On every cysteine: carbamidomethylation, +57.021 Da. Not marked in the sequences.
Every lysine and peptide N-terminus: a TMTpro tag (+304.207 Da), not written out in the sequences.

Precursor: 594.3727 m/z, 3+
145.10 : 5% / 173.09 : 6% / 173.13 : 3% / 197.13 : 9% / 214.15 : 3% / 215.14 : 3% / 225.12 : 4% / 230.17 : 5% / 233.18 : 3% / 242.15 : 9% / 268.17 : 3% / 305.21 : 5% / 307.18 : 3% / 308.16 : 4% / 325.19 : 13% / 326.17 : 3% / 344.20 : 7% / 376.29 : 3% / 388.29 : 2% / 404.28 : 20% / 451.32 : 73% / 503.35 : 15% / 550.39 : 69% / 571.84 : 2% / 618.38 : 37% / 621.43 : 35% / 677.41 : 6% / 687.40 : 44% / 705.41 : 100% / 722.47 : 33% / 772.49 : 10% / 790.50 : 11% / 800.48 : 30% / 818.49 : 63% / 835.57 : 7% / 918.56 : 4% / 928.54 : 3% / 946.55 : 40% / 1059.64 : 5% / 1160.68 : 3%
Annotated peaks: {"y1 +K": 451.32, "y2 +V": 550.39, "y3 +A": 621.43, "y4 +T": 722.47, "b1 +V": 404.28, "b2 +V": 503.35, "b3 +D": 618.38, "b4 +S": 705.41, "b5 +L": 818.49, "b6 +Q": 946.55, "b7 +L": 1059.64, "b8 +T": 1160.68, "b4-H2O": 687.40, "b5-H2O": 800.48, "b6-H2O": 928.54, "a1": 376.29, "a4": 677.41, "a5": 790.50, "a6": 918.56, "int. TA-CO": 145.10, "int. TA": 173.09, "int. LT-H2O": 197.13, "int. LQ-CO": 214.15, "int. LT": 215.14, "int. LQ": 242.15, "whole tag": 305.21}
What it could be:
1. VVDSLQLTAVK, probability 99%
Formula: C68[13C]14H143N15[15N]4O23
Precursor mass error: +0.4 ppm
Bond coverage: 10 of 10
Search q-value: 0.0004
Protein: Peroxiredoxin-6 (PRDX6, A0A9F2N7J1)
Location: 162-172
Measured neutral mass: 1780.096 Da
Residues whose order the peaks leave open: none

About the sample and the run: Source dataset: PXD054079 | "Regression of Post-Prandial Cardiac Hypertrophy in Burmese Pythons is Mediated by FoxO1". In terms of species, the sample is from Python bivittatus. Enzymatic digestion was performed using trypsin. Spectra were acquired on Q Exactive HF-X. Charge deconvolution was applied to those fragments whose charge was readable.